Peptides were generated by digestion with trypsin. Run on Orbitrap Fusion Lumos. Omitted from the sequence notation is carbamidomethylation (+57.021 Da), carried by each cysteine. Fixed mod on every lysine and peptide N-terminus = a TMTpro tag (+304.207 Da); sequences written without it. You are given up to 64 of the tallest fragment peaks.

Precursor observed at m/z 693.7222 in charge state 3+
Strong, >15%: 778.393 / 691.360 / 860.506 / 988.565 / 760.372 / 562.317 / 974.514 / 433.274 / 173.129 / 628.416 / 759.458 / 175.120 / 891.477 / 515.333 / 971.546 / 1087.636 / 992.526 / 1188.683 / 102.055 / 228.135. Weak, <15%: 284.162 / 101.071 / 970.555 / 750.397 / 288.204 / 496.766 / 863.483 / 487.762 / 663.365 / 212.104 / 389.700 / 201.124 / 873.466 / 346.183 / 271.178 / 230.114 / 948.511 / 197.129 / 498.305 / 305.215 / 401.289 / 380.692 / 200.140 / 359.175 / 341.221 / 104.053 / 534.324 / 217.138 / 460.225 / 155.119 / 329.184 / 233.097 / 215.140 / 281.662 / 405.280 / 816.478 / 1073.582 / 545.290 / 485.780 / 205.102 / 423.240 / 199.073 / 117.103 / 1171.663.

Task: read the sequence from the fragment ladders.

With m/z 693.7222 and charge 3+, the precursor has a neutral mass of 2078.145 Da.

y ions, from the C-terminus, starting at water plus a proton (19.018):
y1 175.120: +156.102 = R
y2 288.204: +113.084 = L/I
y3 401.289: +113.085 = L/I
y4 515.333: +114.044 = N
y5 628.416: +113.083 = L/I
y6 759.458: +131.042 = M
y7 860.506: +101.048 = T
y8 988.565: +128.059 = Q
y9 1087.636: +99.071 = V
y10 1188.683: +101.047 = T
From: last y ion; to: whole peptide (MH+); difference: 890.47 = a gap, left open

From the N-terminus, the b series, with one proton (1.007) as its origin:
b1 433.274: +432.267 = Q with the terminal +304.21
b2 562.317: +129.043 = E
b3 691.360: +129.043 = E
b4 778.393: +87.033 = S
b5 891.477: +113.084 = L/I
b6 992.526: +101.049 = T

Result: QEESITVQTMINILR, 2078.137 Da (calculated). The masses do not tell L from I, so that choice is not read from the ladders.

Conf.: 99%
Peak assignments: y_1+ = 175.120; y_2+ = 288.204; y_3+ = 401.289; y_4+ = 515.333; y_5+ = 628.416; y_6+ = 759.458; y_7+ = 860.506; y_8+ = 988.565; y_9+ = 1087.636; y_10+ = 1188.683; b_1+ = 433.274; b_2+ = 562.317; b_3+ = 691.360; b_4+ = 778.393; b_5+ = 891.477; b_6+ = 992.526; y_2-NH3+ = 271.178; y_4-NH3+ = 498.305; y_8-H2O+ = 970.555; y_8-NH3+ = 971.546; y_8-H2O++ = 485.780; y_10-NH3+ = 1171.663; b_2-NH3+ = 545.290; b_5-H2O+ = 873.466; b_6-H2O+ = 974.514; b_7-H2O+ = 1073.582; a_1+ = 405.280; a_2+ = 534.324; a_3+ = 663.365; a_4+ = 750.397; a_5+ = 863.483; int. SI-CO = 173.129; int. IT-H2O = 197.129; int. VQ-CO = 200.140; int. SI = 201.124; int. TM-CO = 205.102; int. QT-H2O = 212.104; int. IT = 215.140; int. VQ = 228.135; int. QT = 230.114; int. TM = 233.097; int. TVQ = 329.184; int. INI = 341.221; int. TMI = 346.183; int. MIN = 359.175; int. VQTM = 460.225; Q immonium = 101.071; E immonium = 102.055; M immonium = 104.053; whole tag = 305.215